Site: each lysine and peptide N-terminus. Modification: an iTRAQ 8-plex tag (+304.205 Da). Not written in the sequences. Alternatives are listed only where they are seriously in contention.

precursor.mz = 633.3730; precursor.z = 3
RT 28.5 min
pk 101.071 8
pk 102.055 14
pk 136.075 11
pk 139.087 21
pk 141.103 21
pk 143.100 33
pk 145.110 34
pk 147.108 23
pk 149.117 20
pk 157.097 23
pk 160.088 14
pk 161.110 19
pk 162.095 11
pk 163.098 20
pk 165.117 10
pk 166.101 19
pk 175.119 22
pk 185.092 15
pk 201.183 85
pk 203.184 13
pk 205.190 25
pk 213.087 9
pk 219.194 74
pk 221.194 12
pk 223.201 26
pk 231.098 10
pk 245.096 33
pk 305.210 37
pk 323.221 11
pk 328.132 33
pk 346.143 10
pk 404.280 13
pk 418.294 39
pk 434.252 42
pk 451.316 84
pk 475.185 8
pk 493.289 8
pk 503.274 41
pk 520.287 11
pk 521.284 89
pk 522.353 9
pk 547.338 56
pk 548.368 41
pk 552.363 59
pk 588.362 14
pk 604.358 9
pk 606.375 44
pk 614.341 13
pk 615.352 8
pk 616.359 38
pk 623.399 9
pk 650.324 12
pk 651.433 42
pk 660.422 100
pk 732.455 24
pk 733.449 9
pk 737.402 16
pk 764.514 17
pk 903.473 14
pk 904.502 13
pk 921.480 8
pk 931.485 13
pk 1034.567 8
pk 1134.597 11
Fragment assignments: 451.32 -> y(1), 552.36 -> y(2), 651.43 -> y(3), 764.51 -> y(4), 418.29 -> b(1), 547.34 -> b(2), 660.42 -> b(3), 904.50 -> b(5), 1134.60 -> b(7), 328.13 -> internal PM[Oxidation]T-H2O, 346.14 -> internal PM[Oxidation]T, 475.19 -> internal PM[Oxidation]TE, 102.06 -> E immonium, 305.21 -> tag ion
Best hit: LELPM[Oxidation]TEIVTK
ID confidence: 0.99
Modified residues: oxidation on M5
Elemental formula: C71[13C]14H148N18[15N]2O25S
Calculated monoisotopic mass: 1897.1056 Da
Precursor mass error: -4.4 ppm
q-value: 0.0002
Organism: Acanthochromis polyacanthus
Measured neutral mass: 1897.097 Da
Stretches of unproven order: P4-M5, T6-E7

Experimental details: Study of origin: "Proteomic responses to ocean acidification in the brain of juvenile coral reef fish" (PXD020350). This sample is of Acanthochromis polyacanthus origin. The study examines how elevated CO2 (short-term, long-term developmental and inter-generational exposure) affects the brain proteome of 5-week-old juvenile spiny damselfish whose parents were either behaviourally sensitive or tolerant to elevated CO2. Pools of three brains per treatment and parental phenotype were labelled with iTRAQ 8-plex, giving two experiments (two family lines) each mixing four CO2 treatments for two parental phenotypes. Experimental condition: material: whole brain; time: juvenile, 5 weeks old; extract: protein, tryptic peptides, SCX fractionated; mixed channels: control and elevated CO2 (short-term, long-term, inter-generational) for sensitive and tolerant parental phenotypes. Enzyme: trypsin. The instrument used was Q Exactive HF.